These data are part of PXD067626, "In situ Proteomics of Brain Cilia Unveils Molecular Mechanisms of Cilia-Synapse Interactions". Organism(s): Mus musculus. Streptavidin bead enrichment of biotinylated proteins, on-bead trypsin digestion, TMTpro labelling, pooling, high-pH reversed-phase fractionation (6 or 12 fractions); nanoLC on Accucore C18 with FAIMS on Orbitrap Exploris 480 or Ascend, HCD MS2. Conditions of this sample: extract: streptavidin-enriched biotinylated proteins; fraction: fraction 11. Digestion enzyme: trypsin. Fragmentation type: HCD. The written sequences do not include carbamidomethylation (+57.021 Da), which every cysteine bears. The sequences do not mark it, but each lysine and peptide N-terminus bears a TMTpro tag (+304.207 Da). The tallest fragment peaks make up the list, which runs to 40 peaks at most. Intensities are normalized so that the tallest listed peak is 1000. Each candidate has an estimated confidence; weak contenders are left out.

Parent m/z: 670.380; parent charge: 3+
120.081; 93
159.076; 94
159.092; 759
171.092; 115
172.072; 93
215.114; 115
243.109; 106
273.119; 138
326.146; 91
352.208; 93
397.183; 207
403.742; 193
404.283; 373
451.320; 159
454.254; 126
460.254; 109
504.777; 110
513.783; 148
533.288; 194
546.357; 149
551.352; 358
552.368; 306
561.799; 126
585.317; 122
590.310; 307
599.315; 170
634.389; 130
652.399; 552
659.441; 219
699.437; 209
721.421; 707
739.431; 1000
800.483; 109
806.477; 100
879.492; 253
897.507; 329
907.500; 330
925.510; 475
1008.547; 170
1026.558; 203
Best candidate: QILM(ox)ASGSTTFTK
Assignment confidence: very likely
Modified residues: oxidation on M4
Molecular formula: C76[13C]14H151N17[15N]4O27S
Explained intensity: 14%
Bonds covered: 7 of 12
Protein: Pre-mRNA-processing-splicing factor 8 (Prpf8, Q99PV0)
Protein's organism: Mus musculus
Neutral mass: 2008.118 Da
Order taken from the database: Q1-I2, A5-T9
Labelled peaks: 120.081 imm(F), 451.320 y1, 546.357 b2, 552.368 y2, 659.441 b3, 699.437 y3, 800.483 y4, 806.477 b4